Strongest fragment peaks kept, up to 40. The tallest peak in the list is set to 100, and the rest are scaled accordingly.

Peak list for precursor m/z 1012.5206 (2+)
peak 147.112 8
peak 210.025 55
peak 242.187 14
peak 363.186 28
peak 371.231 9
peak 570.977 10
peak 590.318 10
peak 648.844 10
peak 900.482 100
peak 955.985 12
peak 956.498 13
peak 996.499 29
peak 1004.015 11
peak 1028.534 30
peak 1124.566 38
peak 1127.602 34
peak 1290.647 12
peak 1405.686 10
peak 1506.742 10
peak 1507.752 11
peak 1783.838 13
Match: IKEFTDYVQPNVQVSEK
Match confidence: confident
PTMs: none
Molecular formula: C91H142N22O30
Calculated monoisotopic mass: 2023.0262 Da
Mass error: +0.2 ppm
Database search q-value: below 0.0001
Protein match: Probable TonB-dependent receptor (PA5505, Q9HT68)
Measured neutral mass: 2023.027 Da
Order taken from the database: P10-V12, Q13-V14, S15-E16
What each peak is:
peak 147.112 8 y1
peak 210.025 55 ?
peak 242.187 14 b2
peak 363.186 28 y3
peak 371.231 9 b3
peak 570.977 10 ?
peak 590.318 10 y5
peak 648.844 10 ?
peak 900.482 100 y8
peak 955.985 12 y16²⁺
peak 956.498 13 ?
peak 996.499 29 b8
peak 1004.015 11 prec-NH3²⁺
peak 1028.534 30 y9
peak 1124.566 38 b9
peak 1127.602 34 y10
peak 1290.647 12 y11
peak 1405.686 10 y12
peak 1506.742 10 y13
peak 1507.752 11 y13 isotope
peak 1783.838 13 ?

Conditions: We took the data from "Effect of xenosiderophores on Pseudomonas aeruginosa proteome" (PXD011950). Taxonomy: Pseudomonas aeruginosa PAO1. Recorded for this sample: strain: PAO1; material: cell lysate; medium: iron-starvation medium. Digestion: trypsin. Instrument of acquisition: Q Exactive.